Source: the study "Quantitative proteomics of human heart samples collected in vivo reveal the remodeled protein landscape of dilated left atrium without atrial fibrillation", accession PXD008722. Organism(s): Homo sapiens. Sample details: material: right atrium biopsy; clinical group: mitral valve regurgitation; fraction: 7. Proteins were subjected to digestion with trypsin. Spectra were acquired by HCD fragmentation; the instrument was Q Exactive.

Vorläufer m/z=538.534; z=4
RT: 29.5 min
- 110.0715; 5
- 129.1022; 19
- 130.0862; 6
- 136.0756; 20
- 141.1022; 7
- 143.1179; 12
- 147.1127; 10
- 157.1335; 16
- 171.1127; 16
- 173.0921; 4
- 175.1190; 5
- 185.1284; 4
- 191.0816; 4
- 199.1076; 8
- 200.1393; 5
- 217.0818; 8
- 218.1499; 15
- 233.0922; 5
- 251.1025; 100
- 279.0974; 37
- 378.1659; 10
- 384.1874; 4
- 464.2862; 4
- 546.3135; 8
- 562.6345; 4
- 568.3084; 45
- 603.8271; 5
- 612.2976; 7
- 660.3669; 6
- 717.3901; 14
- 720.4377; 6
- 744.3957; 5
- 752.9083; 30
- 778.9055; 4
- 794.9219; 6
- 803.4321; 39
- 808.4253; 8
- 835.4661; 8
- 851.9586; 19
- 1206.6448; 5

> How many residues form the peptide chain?
Residues: 19.

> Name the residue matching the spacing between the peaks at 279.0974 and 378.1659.
The interval measures 99.0685 and matches valine (V), residue mass 99.0684.

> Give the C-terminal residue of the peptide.
The residue is lysine (K).

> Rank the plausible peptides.
DYVAPTANLDQKDKQFVAK
Reliability: 0.99

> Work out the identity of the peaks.
y1-H2O 129.1022 | y1-NH3 130.0862 | Y immonium 136.0756 | int. VA-CO 143.1179 | y1 147.1127 | int. VA 171.1127 | int. TA 173.0921 | int. PT 199.1076 | y2-H2O 200.1393 | y2 218.1499 | a2 251.1025 | b2 279.0974 | b3 378.1659 | int. PTAN 384.1874 | y4 464.2862 | y9^2 546.3135 | y15^3 568.3084 | y10^2 603.8271 | b16^3 612.2976 | y11^2 660.3669 | y12^2 717.3901 | y6 720.4377 | y13-NH3^2 744.3957 | y13^2 752.9083 | y14-NH3^2 794.9219 | y14^2 803.4321 | y7 835.4661 | y15^2 851.9586 | y10 1206.6448

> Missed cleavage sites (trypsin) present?
2 (after K12 and K14).